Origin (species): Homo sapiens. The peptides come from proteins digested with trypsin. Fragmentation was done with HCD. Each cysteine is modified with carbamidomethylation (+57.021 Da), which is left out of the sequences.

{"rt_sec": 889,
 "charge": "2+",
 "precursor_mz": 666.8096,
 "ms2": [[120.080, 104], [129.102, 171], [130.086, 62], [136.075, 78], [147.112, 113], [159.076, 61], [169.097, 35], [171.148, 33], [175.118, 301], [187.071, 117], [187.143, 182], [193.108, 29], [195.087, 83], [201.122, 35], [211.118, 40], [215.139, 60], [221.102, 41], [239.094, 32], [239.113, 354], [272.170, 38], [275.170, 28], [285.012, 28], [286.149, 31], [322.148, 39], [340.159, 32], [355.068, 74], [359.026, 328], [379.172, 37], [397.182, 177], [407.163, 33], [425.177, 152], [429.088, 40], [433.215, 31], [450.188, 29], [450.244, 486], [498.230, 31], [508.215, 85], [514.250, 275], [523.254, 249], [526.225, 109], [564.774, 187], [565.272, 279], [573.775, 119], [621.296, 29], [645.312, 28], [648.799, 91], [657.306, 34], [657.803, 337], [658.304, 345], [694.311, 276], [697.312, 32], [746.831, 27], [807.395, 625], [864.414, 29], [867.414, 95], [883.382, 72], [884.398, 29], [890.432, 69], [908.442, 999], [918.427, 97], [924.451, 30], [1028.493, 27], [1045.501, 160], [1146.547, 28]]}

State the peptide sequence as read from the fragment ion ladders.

Since the precursor at m/z 666.8096 has charge 2+, its neutral mass is 1331.605 Da.

y ladder from the C-terminus, baseline water + proton = 19.018:
y1 175.118: +156.100 = R
y3 450.244: +275.126 = possibly F + Q, or K + M(+15.99) (order not shown)
y4 565.272: +115.028 = D
y5 694.311: +129.039 = E
y6 807.395: +113.084 = L/I
y7 908.442: +101.047 = T
y8 1045.501: +137.059 = H
y9 1146.547: +101.046 = T
Last y ion to whole peptide (MH+): 186.06 = possibly W, or A + D, or E + G (order not shown)

From the N-terminus, the b series, with one proton (1.007) as its origin:
b(n) 187.071: +186.064 = possibly W, or A + D, or E + G (order not shown)
b(n) 425.177: +238.106 = possibly H + T (order not shown)
b(n) 526.225: +101.048 = T
b(n) 883.382: +357.157 = a gap, not read here
Spacing between the final b ion and MH+ minus water: 431.22 = a gap, not read here

These singly charged ions give only part of the sequence: {186.064}THTLED{275.126}R. Read L as L or I.

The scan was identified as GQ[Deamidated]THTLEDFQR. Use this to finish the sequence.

GQ[Deamidated] weighs 186.064, for the gap of 186.064.
FQ weighs 275.127, for the gap of 275.126.
Total: 1331.611 Da calculated, 1331.605 Da from the precursor.

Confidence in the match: 99%
Assigned peaks: {"908.44": "y7+", "807.40": "y6+", "450.24": "y3+", "239.11": "int TH", "658.30": "p-NH3++", "657.80": "p-H2O++", "175.12": "y1+", "565.27": "y4+", "694.31": "y5+", "514.25": "y8-H2O++", "523.25": "y8++", "564.77": "y9-H2O++", "187.14": "int TL-CO", "397.18": "a4+", "1045.50": "y8+", "425.18": "b4+", "573.78": "y9++", "187.07": "b2+", "526.23": "b5+", "120.08": "imm(F)", "508.22": "b5-H2O+", "883.38": "b8+", "890.43": "y7-H2O+", "159.08": "a2+", "215.14": "int TL", "221.10": "int TH-H2O", "211.12": "int TH-CO", "322.15": "int THT-H2O", "407.16": "b4-H2O+", "340.16": "int THT", "498.23": "a5+", "433.22": "y3-NH3+", "286.15": "y2-NH3+", "621.30": "b6-H2O+", "1146.55": "y9+"}